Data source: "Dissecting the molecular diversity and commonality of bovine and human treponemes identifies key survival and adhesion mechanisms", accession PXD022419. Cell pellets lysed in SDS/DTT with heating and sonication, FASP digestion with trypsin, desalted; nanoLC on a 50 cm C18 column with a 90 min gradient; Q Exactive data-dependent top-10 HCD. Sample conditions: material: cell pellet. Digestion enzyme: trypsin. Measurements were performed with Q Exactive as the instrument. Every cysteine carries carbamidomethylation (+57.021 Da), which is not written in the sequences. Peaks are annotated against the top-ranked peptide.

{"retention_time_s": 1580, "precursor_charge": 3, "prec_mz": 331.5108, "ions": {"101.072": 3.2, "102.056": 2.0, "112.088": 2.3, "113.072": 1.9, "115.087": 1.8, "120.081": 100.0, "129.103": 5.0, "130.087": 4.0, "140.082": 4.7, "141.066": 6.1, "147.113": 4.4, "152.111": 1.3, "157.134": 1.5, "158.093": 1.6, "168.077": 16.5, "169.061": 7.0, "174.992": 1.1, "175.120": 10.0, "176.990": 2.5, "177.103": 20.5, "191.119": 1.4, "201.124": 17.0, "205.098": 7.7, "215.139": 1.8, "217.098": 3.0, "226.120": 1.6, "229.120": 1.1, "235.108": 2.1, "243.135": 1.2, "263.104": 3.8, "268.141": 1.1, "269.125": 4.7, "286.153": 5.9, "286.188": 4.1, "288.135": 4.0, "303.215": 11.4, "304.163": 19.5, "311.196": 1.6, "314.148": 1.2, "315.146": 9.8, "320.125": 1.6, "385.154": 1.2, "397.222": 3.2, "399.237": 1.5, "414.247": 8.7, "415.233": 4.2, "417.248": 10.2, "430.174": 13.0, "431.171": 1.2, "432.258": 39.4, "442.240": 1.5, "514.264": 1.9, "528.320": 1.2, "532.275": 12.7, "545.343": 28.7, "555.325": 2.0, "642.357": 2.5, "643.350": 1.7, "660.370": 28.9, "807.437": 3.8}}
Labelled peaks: {"101.072": "a1", "102.056": "immonium E", "112.088": "immonium R-NH3", "120.081": "immonium F", "129.103": "y1-H2O", "130.087": "y1-NH3", "147.113": "y1", "152.111": "y2²⁺", "158.093": "a2", "168.077": "b2-H2O", "169.061": "b2-NH3", "177.103": "internal-GF-CO", "201.124": "internal-DI-CO", "205.098": "internal-GF", "215.139": "internal-IE-CO", "229.120": "internal-DI", "235.108": "internal-FD-CO", "243.135": "internal-IE", "263.104": "internal-FD", "268.141": "internal-ER-H2O", "286.153": "internal-ER", "286.188": "y2-NH3", "303.215": "y2", "315.146": "b3-H2O", "320.125": "internal-GFD", "399.237": "internal-IER", "414.247": "y3-H2O", "415.233": "y3-NH3", "430.174": "b4-H2O", "432.258": "y3", "514.264": "internal-DIER", "528.320": "y4-NH3", "545.343": "y4", "642.357": "y5-H2O", "660.370": "y5", "807.437": "y6"}
ID: QGFDIERK (prob. 99%)
PTMs: none
Chemical formula: C43H69N13O14
Calculated mass: 991.5087 Da
Mass error: +1.9 ppm
Matched intensity: 79%
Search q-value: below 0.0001
Order not fixed by the main ion series: Q1-G2